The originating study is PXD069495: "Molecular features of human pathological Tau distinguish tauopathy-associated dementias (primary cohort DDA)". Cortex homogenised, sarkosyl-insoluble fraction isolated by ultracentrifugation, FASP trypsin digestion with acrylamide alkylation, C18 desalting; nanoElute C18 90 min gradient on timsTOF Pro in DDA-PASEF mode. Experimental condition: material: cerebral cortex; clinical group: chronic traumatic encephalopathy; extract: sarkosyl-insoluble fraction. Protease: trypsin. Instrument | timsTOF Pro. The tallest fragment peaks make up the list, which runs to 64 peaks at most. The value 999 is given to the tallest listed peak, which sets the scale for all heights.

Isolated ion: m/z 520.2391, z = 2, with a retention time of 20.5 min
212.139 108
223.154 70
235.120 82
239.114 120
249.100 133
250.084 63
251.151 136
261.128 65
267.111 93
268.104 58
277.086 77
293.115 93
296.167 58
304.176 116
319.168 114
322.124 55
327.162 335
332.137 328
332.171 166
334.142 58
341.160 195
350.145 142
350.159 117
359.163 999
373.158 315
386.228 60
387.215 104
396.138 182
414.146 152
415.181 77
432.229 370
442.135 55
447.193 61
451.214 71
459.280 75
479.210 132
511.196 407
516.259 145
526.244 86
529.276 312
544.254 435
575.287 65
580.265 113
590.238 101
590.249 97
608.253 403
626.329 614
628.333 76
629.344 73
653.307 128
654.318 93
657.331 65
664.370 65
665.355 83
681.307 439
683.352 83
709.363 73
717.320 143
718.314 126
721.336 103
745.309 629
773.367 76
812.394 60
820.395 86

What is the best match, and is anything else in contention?
HEM[Oxidation]PPHIY
Match confidence: probable, 95%
Next best: none

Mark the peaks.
{"239.114": "a2", "249.100": "b2-H2O", "267.111": "b2", "332.171": "int. PPH", "350.145": "b3-CH4SO", "373.158": "b6++", "396.138": "b3-H2O", "414.146": "b3", "432.229": "y3", "479.210": "int. M[Oxidation]PPH", "511.196": "b4", "529.276": "y4", "544.254": "b5-CH4SO", "590.238": "b5-H2O", "608.253": "b5", "626.329": "y5", "681.307": "b6-CH4SO", "717.320": "a6", "745.309": "b6", "773.367": "y6"}